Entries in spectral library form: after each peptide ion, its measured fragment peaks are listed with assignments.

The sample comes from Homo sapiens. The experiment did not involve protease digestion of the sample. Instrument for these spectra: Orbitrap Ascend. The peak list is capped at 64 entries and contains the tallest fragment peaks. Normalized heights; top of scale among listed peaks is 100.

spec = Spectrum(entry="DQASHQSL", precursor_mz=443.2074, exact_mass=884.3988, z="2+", productMz=[110.071,115.050,129.066,129.102,132.102,133.061,136.076,173.128,181.061,184.072,187.108,198.088,209.056,210.040,216.098,219.134,221.084,225.098,226.083,227.066,244.093,260.113,266.125,278.126,296.135,313.163,315.130,316.625,329.182,347.192,353.157,360.141,407.167,416.682,417.176,424.194,440.188,449.213,484.251,493.215,504.182,511.226,535.225,539.221,554.257,571.284,604.246,622.256,624.307,625.293,642.320,660.237,667.278,673.267,702.244,736.305,752.365,753.355,754.312,850.368,866.502,884.437,884.508,885.523], i=[12,9,8,10,15,49,6,6,9,5,8,5,18,7,6,14,25,19,23,30,53,5,16,8,26,9,6,10,13,8,17,6,9,5,8,40,5,5,30,9,5,20,5,5,8,35,5,5,14,19,100,5,9,5,7,10,7,14,11,19,10,9,45,9], ann=["Imm-H","","","","y(1)","","","","","","","","","","a(2)","y(2)","","int. SH","b(2)-H2O","b(2)-NH3","b(2)","","int. HQ","int. ASH-H2O","int. ASH","","b(3)","","y(3)-H2O","y(3)","int. SHQ","","","","","int. QASH","int. SHQS","","y(4)","","","a(5)","","b(5)","y(5)-NH3","y(5)","","","y(6)-H2O","y(6)-NH3","y(6)","","b(6)","","","b(7)-H2O","y(7)-H2O","y(7)-NH3","b(7)","","","","",""])
Confidence: 99%

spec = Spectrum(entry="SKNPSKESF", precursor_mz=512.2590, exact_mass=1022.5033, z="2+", productMz=[120.081,129.066,129.102,136.076,147.077,157.061,165.055,166.087,175.072,182.082,185.092,198.124,216.135,226.119,239.151,240.134,253.118,272.088,283.129,290.098,297.156,310.177,312.167,313.187,328.198,330.177,341.146,399.198,415.208,420.224,421.208,427.230,438.236,442.231,503.775,509.272,510.255,529.261,540.243,553.310,556.273,571.324,586.247,597.289,620.303,637.332,643.305,668.340,694.341,699.350,714.305,717.358,734.384,742.422,790.376,808.384,814.365,831.400,832.388,849.412,858.435,936.442,936.473,947.434], i=[2,5,25,4,7,7,2,2,5,6,2,4,16,8,2,4,2,17,2,5,3,10,2,2,2,7,2,3,2,2,3,2,3,3,5,9,2,2,3,7,2,2,3,3,4,4,2,2,29,2,6,9,100,2,2,19,2,2,2,33,4,3,2,5], ann=["Imm-F","","","","","","","y(1)","","","","b(2)-H2O","b(2)","","","","y(2)","","","","","","b(3)-H2O","int. PSK","","b(3)","","","","","b(8)-NH3++","b(4)","","int. PSKE","","","y(4)","int. PSKES","","","","","","y(5)","","","","","y(6)","","","","","","y(7)-H2O","y(7)","","","","","b(8)","","y(8)",""])
Confidence: 99%

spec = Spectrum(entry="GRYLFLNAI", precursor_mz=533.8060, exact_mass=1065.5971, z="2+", productMz=[110.071,120.081,132.102,135.034,136.076,157.134,158.093,166.087,172.116,173.129,185.165,186.088,203.139,212.092,213.160,217.137,228.134,229.119,233.165,245.133,246.146,251.151,254.150,269.161,354.209,360.162,366.179,367.234,384.134,418.745,454.262,490.279,497.219,568.294,576.315,596.285,609.350,610.301,637.347,681.378,707.409,709.368,722.436,723.384,724.341,725.332,750.430,794.457,804.427,805.399,822.444,836.482,837.433,838.415,855.440,864.474,890.490,907.515,918.495,919.484,935.505,937.484,951.496,968.526], i=[6,31,20,6,14,7,7,6,8,5,53,7,21,5,12,56,11,8,11,7,11,6,7,17,7,11,5,7,19,6,7,13,26,8,6,13,21,29,52,6,48,43,27,7,15,20,62,5,5,6,68,5,10,34,50,100,6,38,5,8,71,63,7,16], ann=["","Imm-F","y(1)","","Imm-Y","","","","","","","","y(2)","","","","","","","","","","","","","","","","","","","b(4)","","","","","a(5)","","b(5)","","","","a(6)","","","","b(6)","","","","","a(7)","","","","b(7)","","a(8)","","","b(8)","","",""])
Confidence: 99%

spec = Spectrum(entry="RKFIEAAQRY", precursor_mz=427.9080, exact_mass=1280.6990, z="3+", productMz=[110.071,120.081,129.055,129.102,131.082,136.076,155.070,165.055,173.081,177.112,182.081,185.117,213.112,217.108,239.149,261.134,265.164,278.136,287.150,287.168,294.702,296.984,305.160,312.695,313.197,322.250,323.171,323.705,340.260,341.182,348.675,367.197,373.220,378.218,392.215,396.235,411.223,414.261,418.757,422.563,432.272,445.253,466.242,509.253,515.307,517.362,537.279,543.303,545.357,574.280,583.258,608.315,624.382,625.386,645.352,673.345,674.396,695.349,696.356,719.353,723.360,737.356,767.385,1118.644], i=[3,7,5,7,5,8,6,3,27,7,5,3,2,14,3,7,18,3,18,3,4,3,6,5,6,4,7,4,26,2,2,6,3,3,4,2,100,4,3,3,3,3,7,4,2,31,10,7,3,3,12,26,4,6,3,4,3,3,13,3,3,12,4,7], ann=["","Imm-F","","","","Imm-Y","","","","","y(1)","","","","","","","","","","","","","","","","","","","","","","b(6)++","","","","","b(3)-H2O","","","b(3)","","y(3)","","","a(4)","y(4)","","b(4)","","","y(5)","","","","","b(5)","","","y(6)-H2O","","y(6)","",""])
Confidence: 99%

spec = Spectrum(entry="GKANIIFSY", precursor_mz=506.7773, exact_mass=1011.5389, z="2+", productMz=[119.049,120.081,123.044,129.102,133.086,136.076,147.044,165.055,166.086,173.129,182.081,185.165,186.088,186.124,193.097,199.181,200.140,207.113,223.108,229.119,233.165,235.108,239.103,251.103,261.160,266.150,269.113,299.171,348.192,354.178,371.204,392.709,398.172,402.167,412.256,416.182,456.293,466.768,467.262,484.289,497.245,511.255,563.211,569.380,571.322,580.347,597.373,611.340,614.330,631.354,696.476,699.417,716.443,718.394,727.414,744.441,767.515,786.461,814.454,826.470,831.475,879.385,896.558,1011.476], i=[9,45,6,19,5,73,7,47,5,4,100,5,9,12,7,8,6,25,22,6,12,23,14,11,6,4,92,11,5,5,5,5,11,4,7,10,7,5,13,39,4,4,6,15,6,11,55,4,5,17,7,5,10,11,7,58,8,8,6,7,35,5,14,27], ann=["","Imm-F","","","","Imm-Y","","","","","y(1)","","int. AN","b(2)","","","int. KA","int. FS-CO","","","int. IF-CO","int. FS","","y(2)-H2O","int. IF","","y(2)","int. ANI","int. IFS","b(4)-NH3","b(4)","","y(3)-H2O","","int. ANII","y(3)","a(5)","","b(5)-NH3","b(5)","","y(4)-H2O","","a(6)","","b(6)-NH3","b(6)","","","","","","a(7)","","b(7)-NH3","b(7)","","","b(8)-NH3","","b(8)","","",""])
Confidence: 98%